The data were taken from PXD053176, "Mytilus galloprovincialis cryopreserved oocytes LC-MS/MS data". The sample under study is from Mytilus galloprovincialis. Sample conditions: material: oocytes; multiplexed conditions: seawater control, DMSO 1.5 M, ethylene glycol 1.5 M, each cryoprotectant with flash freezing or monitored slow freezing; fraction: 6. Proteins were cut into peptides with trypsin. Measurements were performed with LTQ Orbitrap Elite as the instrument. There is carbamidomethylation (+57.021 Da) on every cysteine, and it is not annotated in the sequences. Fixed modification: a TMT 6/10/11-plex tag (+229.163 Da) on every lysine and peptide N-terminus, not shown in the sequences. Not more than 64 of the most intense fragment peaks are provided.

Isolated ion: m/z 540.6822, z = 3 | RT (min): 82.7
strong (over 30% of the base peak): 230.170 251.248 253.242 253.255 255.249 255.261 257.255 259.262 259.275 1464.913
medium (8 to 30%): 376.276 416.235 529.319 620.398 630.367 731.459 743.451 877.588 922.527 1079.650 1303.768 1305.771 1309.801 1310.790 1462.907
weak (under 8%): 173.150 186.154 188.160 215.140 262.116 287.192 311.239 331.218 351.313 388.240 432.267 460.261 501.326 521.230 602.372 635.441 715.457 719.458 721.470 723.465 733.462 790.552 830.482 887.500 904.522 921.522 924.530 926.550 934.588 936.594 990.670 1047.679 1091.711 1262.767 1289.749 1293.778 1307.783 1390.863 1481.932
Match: GEITISGKK
Est. probability: 0.90
Modified residues: only the fixed ones | Chemical formula: C64[13C]12H133N14[15N]3O20 | Calculated mass: 1619.0226 Da | Explained intensity: 17%
Fragment matches:
230.170 → intact tag
630.367 → b4
416.235 → b2
376.276 → y1
529.319 → b3
877.588 → y4
743.451 → b5
388.240 → a2
287.192 → b1
501.326 → a3
990.670 → y5
887.500 → b7
715.457 → a5
830.482 → b6
1091.711 → y6
790.552 → y3
602.372 → a4